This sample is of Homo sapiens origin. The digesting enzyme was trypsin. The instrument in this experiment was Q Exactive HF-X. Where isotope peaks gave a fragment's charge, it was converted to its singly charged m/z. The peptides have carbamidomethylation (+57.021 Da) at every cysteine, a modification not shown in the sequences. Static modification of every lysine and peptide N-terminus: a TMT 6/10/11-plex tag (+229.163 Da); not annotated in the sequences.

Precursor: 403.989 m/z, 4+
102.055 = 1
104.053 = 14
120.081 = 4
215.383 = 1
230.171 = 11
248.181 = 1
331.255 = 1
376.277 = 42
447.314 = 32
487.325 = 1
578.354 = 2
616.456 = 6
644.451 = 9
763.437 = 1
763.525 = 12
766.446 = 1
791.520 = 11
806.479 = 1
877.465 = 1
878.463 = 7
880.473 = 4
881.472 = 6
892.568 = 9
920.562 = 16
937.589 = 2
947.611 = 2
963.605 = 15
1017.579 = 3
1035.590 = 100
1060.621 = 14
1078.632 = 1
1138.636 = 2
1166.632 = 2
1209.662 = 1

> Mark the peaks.
E immonium at 102.055, M immonium at 104.053, F immonium at 120.081, tag ion at 230.171, y_1 at 376.277, y_2 at 447.314, y_3 at 578.354, a_2 at 616.456, b_2 at 644.451, a_3 at 763.525, b_3 at 791.520, a_4 at 892.568, b_4 at 920.562, b_5-H2O at 1017.579, b_5 at 1035.590, a_6 at 1138.636, b_6 at 1166.632

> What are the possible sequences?
GKFEDMAK
How sure: 99%

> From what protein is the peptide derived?
High mobility group protein B1 (HMGB1, P09429), residues 58 to 65 (not unique: other genes encoding it, 2).

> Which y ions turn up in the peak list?
y1, y2 and y3.

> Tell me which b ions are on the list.
b2, b3, b4, b5 and b6.